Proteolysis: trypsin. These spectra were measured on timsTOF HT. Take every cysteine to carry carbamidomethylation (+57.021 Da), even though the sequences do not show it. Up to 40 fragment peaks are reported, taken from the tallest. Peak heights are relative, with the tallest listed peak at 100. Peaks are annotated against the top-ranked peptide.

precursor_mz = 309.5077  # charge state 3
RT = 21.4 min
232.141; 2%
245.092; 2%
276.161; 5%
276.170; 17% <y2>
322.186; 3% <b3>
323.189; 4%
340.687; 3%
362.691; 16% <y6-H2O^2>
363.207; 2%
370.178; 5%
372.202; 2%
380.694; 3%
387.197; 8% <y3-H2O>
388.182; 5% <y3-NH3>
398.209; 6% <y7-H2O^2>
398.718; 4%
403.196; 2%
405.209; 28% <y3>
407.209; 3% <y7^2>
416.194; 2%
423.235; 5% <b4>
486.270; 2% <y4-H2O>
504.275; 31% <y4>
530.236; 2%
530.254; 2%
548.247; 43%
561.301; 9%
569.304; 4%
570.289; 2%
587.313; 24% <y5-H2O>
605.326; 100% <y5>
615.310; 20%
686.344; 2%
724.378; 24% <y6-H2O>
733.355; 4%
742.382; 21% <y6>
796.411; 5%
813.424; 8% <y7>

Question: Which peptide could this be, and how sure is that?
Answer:
- LAHTVETR | 0.99

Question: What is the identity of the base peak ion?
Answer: m/z 605.326 is y5: the last 5 residues (TVETR), charge 1+.